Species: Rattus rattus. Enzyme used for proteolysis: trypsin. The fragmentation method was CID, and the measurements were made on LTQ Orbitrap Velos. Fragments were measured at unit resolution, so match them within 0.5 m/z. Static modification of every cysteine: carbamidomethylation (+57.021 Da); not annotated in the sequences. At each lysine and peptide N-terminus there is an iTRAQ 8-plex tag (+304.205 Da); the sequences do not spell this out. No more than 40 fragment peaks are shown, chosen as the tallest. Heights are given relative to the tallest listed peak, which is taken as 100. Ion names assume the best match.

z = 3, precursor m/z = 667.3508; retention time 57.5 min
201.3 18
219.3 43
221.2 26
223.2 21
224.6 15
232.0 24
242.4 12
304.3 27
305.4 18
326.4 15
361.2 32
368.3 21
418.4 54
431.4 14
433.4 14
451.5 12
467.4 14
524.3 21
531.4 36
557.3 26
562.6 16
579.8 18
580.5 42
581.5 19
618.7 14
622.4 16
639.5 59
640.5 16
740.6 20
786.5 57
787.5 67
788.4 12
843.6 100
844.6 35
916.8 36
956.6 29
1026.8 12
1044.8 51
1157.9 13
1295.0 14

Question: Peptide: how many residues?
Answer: Length: 15 residues.

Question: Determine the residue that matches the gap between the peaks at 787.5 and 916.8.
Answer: Observed difference: 129.3. Matching residue: glutamate (E). Residue mass: 129.0.

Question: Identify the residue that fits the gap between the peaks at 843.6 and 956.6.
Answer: Difference 113.0, in line with leucine or isoleucine (L/I) (residue mass 113.1).

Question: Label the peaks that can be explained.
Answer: 304.3: y2; 361.2: y3; 524.3: y4; 639.5: y5; 786.5: y6; 843.6: y7; 956.6: y8; 418.4: b1; 531.4: b2; 787.5: b5; 916.8: b6; 1044.8: b7; 1157.9: b8; 579.8: b8^2+; 622.4: y5-NH3; 1026.8: b7-H2O; 640.5: y5 isotope; 788.4: b5 isotope; 844.6: y7 isotope

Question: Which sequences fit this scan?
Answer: LIQAGEQLGFDYGER [almost certain, 99%]

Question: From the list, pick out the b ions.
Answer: b1, b2, b5, b6, b7 and b8.

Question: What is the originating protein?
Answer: Euchromatic histone lysine methyltransferase 1 (Ehmt1, A0A8I6AB09, Rattus norvegicus), residues 1359 to 1373; number of other genes with the same peptide: 1.